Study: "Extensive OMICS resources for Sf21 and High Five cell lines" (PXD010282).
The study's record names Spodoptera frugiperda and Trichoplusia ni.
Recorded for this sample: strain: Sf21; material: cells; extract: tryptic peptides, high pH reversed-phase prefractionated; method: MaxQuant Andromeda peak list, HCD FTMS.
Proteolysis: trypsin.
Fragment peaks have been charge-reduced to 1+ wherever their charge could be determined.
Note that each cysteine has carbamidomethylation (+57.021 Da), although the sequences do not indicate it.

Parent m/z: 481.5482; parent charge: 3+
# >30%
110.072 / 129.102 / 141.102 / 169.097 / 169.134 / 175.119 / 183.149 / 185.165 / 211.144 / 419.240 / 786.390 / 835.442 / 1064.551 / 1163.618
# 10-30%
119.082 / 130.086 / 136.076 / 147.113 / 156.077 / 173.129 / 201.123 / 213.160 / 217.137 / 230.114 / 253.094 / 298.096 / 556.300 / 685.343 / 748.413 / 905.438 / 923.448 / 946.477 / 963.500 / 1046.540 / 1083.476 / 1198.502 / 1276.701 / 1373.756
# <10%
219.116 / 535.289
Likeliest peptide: LMDCHTEHPFR, probability 0.99
Elemental formula: C61H91N19O18S2; Calculated mass: 1441.6231 Da; Precursor mass error: -0.2 ppm; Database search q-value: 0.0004; Protein match: COX assembly mitochondrial protein (SFRICE_007483, A0A2H1WG66); Observed mass: 1441.623 Da; Order not fixed by the main ion series: L1-M2, P9-F10
Annotation: immonium H 110.072, y1 175.119, a2 217.137, y3 419.240, y4 556.300, y5 685.343, y6 786.390, y7-H2O 905.438, y7 923.448, y8 1083.476, y9 1198.502